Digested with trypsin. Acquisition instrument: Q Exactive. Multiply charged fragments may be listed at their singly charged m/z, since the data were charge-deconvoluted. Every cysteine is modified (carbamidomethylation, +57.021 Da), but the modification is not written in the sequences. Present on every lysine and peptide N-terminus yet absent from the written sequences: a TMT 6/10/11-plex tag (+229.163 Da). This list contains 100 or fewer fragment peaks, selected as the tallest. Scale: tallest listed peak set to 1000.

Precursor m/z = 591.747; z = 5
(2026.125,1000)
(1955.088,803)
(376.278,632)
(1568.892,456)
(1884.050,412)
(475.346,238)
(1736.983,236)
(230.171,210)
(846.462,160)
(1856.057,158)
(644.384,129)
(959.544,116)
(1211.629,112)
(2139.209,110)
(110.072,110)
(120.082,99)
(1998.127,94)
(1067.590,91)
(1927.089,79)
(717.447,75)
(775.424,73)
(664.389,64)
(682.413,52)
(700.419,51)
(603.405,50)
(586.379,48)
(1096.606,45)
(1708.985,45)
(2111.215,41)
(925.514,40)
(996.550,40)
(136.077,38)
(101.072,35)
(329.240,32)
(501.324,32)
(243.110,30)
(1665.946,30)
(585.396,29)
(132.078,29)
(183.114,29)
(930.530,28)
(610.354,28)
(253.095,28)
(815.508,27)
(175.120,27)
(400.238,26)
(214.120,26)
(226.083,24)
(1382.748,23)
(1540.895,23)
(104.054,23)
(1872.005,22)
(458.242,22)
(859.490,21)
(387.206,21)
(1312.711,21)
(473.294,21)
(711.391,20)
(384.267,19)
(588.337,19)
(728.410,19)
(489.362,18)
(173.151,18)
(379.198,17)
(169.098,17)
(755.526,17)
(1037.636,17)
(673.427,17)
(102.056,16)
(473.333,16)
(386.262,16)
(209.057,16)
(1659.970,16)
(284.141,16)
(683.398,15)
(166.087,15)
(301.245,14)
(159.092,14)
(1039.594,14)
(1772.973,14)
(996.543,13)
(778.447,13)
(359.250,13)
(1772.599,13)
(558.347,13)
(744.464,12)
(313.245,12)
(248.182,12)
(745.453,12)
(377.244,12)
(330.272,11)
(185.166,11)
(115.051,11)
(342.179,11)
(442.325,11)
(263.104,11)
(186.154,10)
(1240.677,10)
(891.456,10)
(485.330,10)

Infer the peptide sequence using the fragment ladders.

The precursor's neutral mass is 2953.699 Da, given m/z 591.747 and charge 5+.

Series: y; read from: C-terminus; start: water plus a proton (19.018):
y1 376.278: +357.260 = K(+229.16)
y2 475.346: +99.068 = V
y3 603.405: +128.059 = Q
y4 717.447: +114.042 = N
Difference between MH+ and the last y ion: 2237.26 = residues not identified by this step

Here is the b series, read from the N-terminus and starting from a proton (1.007):
b1 329.240: +328.233 = V with the terminal +229.16
b2 442.325: +113.085 = L/I
b4 644.384: +202.059 = maybe A + M, or D + S; order not shown
b5 775.424: +131.040 = M
b6 846.462: +71.038 = A
b7 959.544: +113.082 = L/I
b8 1096.606: +137.062 = H
b9 1211.629: +115.023 = D
b10 1568.892: +357.263 = K(+229.16)
b11 1665.946: +97.054 = P
b12 1736.983: +71.037 = A
b13 1884.050: +147.067 = F
b14 1955.088: +71.038 = A
b15 2026.125: +71.037 = A
b16 2139.209: +113.084 = L/I

Across the two ladders, b 2139.209 to the complement of y 717.447: 99.06 = V

So far the sequence reads VL<202.059>MALHDKPAFAALVNQVK, with masses in place of the unread parts. Read L as L or I.

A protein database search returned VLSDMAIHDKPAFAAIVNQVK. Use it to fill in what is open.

202.059 = SD (calculated 202.059)
Its calculated mass is 2953.703 Da, and the precursor gives 2953.699.

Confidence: very high, 99%
Peak assignments: y1 = 376.278; y2 = 475.346; y3 = 603.405; y4 = 717.447; b1 = 329.240; b2 = 442.325; b4 = 644.384; b5 = 775.424; b6 = 846.462; b7 = 959.544; b8 = 1096.606; b9 = 1211.629; b10 = 1568.892; b11 = 1665.946; b12 = 1736.983; b13 = 1884.050; b14 = 1955.088; b15 = 2026.125; b16 = 2139.209; y1-NH3 = 359.250; y3-H2O = 585.396; y3-NH3 = 586.379; y4-NH3 = 700.419; a1 = 301.245; a10 = 1540.895; a12 = 1708.985; a13 = 1856.057; a14 = 1927.089; a15 = 1998.127; a16 = 2111.215; internal PA = 169.098; internal VN = 214.120; internal NQ = 243.110; internal HD = 253.095; internal VNQ = 342.179; internal PAFA = 387.206; internal PAFAA = 458.242; internal DK = 473.294; internal HDK = 610.354; internal KPAF = 673.427; imm Q = 101.072; imm M = 104.054; imm H = 110.072; imm F = 120.082; intact tag = 230.171